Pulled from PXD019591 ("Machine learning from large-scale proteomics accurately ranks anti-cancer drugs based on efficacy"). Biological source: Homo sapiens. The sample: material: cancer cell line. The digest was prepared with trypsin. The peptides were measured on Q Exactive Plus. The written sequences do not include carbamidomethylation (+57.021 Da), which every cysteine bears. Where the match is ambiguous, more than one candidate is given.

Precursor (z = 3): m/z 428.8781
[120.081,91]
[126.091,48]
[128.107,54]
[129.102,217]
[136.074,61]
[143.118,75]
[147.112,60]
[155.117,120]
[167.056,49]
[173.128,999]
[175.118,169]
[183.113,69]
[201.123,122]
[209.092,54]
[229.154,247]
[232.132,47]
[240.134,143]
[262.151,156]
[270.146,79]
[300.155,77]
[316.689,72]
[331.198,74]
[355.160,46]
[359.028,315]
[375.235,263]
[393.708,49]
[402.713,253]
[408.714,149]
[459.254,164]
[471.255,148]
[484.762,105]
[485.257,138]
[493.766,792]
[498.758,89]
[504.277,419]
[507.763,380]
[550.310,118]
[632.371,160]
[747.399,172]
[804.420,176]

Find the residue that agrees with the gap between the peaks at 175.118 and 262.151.
A difference of 87.033 is observed; it matches serine (S), residue mass 87.032.

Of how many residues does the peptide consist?
The peptide is 11 residues long.

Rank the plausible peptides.
- SLS[Phospho]LGDKEISR: very high

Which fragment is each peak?
173.128 a2, 175.118 y1, 183.113 b2-H2O, 201.123 b2, 262.151 y2, 270.146 b3-H3PO4, 316.689 y5++, 375.235 y3, 393.708 y7-H2O++, 402.713 y7++, 459.254 y8++, 493.766 y9-H3PO4++, 504.277 y4, 550.310 y10-H3PO4++, 632.371 y5, 747.399 y6, 804.420 y7

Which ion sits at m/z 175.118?
The peak at m/z 175.118 is the ion y1, which here means the last residue (R), charge 1+.

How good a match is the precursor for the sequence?
The error is +0.2 ppm relative to the theoretical m/z of 428.8780.

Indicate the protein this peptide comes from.
Synergin gamma (SYNRG, Q9UMZ2), residues 1073 to 1083.

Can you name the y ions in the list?
y1, y2, y3, y4, y5, y6, y7 and y8.